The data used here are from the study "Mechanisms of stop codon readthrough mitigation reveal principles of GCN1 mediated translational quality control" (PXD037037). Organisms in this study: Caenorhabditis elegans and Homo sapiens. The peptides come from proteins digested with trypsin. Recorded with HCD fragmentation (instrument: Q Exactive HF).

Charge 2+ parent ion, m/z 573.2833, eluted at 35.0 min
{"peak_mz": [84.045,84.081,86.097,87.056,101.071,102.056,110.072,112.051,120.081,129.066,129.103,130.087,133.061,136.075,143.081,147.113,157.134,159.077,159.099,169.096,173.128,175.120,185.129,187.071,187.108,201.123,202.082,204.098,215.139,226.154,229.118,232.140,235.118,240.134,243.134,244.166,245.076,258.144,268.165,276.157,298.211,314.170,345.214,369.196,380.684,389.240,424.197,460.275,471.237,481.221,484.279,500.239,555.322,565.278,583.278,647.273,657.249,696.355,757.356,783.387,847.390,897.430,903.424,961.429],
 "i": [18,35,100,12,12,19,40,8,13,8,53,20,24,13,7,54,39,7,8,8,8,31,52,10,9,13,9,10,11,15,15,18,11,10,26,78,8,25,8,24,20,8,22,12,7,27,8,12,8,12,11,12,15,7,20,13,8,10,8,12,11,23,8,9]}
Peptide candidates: {"LANSLM(+15.99)MHGR": "95%"}
Mods: oxidation on M6
Mass error: +3.4 ppm
Matched intensity: 36%
Bond coverage: 8 of 9
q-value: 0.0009
Observed mass: 1144.552 Da
Ion assignments:
L/I immonium: 86.097
N immonium: 87.056
H immonium: 110.072
a2: 157.134
y1: 175.120
b2: 185.129
y2: 232.140
y3: 369.196
y6^2+: 380.684
y7^2+: 424.197
y8^2+: 481.221
y4: 500.239
y5-CH4SO: 583.278
y5: 647.273
y7-CH4SO: 783.387
y7: 847.390
y8-CH4SO: 897.430
y8: 961.429